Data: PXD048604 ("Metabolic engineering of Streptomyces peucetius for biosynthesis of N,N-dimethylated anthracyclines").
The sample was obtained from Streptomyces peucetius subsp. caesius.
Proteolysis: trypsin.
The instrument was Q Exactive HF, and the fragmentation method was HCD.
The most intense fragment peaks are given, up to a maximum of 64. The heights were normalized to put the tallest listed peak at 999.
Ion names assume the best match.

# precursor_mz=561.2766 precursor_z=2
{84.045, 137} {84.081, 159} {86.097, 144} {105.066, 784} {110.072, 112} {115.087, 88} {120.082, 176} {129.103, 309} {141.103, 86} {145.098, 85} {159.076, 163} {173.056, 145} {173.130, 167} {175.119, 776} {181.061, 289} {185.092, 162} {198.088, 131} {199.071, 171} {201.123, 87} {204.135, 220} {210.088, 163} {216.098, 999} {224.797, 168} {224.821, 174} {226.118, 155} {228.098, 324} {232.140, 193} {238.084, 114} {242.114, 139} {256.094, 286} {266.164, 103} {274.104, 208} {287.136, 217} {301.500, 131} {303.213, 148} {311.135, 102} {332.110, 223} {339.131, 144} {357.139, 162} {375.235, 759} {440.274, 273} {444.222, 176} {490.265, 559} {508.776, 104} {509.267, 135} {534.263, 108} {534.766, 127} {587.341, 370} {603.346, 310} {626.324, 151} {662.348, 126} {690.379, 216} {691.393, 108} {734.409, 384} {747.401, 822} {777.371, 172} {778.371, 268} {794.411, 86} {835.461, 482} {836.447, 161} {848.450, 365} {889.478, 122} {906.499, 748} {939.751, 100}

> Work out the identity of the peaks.
y1	175.12
y3	375.24
y4	490.27
y5	603.35
y6	690.38
y7	747.40
y8	848.45
b2	173.06
b3	274.10
b3-H2O	256.09
b4-H2O	357.14
imm L/I	86.10

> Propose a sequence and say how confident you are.
- DGTTGSIN[Deamidated]TVR (99%)

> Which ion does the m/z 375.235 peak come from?
m/z 375.235 = y3; the last 3 residues (TVR), charge 1+.

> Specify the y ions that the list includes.
y1, y3, y4, y5, y6, y7 and y8.

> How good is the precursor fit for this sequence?
With a calculated m/z of 561.2753, the error comes to +2.3 ppm.

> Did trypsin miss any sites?
No missed cleavages.